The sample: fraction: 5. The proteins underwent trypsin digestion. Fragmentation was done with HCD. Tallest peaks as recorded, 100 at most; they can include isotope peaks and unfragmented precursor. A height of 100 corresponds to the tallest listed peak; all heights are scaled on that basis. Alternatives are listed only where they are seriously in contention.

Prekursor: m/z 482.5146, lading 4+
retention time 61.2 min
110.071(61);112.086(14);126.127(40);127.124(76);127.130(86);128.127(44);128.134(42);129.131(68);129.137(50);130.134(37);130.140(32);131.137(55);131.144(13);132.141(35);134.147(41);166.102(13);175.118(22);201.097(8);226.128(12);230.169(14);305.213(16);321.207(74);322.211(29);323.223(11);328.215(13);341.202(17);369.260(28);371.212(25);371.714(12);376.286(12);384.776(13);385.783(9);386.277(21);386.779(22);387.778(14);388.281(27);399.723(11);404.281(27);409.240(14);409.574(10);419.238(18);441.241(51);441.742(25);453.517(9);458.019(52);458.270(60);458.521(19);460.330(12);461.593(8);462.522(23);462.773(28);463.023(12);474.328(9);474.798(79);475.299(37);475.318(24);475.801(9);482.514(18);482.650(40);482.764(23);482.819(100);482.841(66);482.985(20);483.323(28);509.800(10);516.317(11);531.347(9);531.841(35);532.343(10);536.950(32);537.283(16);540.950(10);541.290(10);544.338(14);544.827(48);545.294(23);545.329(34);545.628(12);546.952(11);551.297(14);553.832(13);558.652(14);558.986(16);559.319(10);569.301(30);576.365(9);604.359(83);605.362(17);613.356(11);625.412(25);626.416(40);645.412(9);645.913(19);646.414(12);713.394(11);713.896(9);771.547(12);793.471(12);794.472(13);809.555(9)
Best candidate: (+304.21)-VAEHGT(+79.97)PK(+304.21)PFR
Estimated probability: 99%
Runners-up: nothing close
Calculated monoisotopic mass: 1926.0374 Da | Share of listed intensity explained: 56% | Cleavages seen: 8 of 10 | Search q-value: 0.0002
Matched peaks: 110.07 [Imm-H], 112.09 [Imm-R-NH3], 126.13 [reporter], 127.12 [reporter], 127.13 [reporter], 128.13 [reporter], 128.13 [reporter], 129.13 [reporter], 129.14 [reporter], 130.13 [reporter], 130.14 [reporter], 131.14 [reporter], 131.14 [reporter], 132.14 [reporter], 134.15 [reporter], 175.12 [y_1], 305.21 [tag ion], 371.21 [b_4^2], 371.71 [b_4^2 M+1], 376.29 [a_1], 399.72 [b_5^2], 404.28 [b_1], 419.24 [y_3], 441.24 [b_6-H3PO4^2], 441.74 [b_6-H3PO4^2 M+1], 458.02 [precursor-H3PO4^4], 458.27 [precursor-H3PO4^4 M+1], 458.52 [precursor-H3PO4^4 M+2], 474.80 [y_5^2], 475.30 [y_5^2 M+1], 475.32 [b_2], 475.80 [y_5^2 M+2], 482.51 [precursor^4], 482.76 [precursor^4 M+1], 516.32 [y_6-H3PO4^2], 544.83 [y_7-H3PO4^2], 545.33 [y_7-H3PO4^2 M+1], 576.37 [a_3], 604.36 [b_3], 605.36 [b_3 M+1], 613.36 [y_8-H3PO4^2], 713.39 [y_10-H3PO4^2], 713.90 [y_10-H3PO4^2 M+1]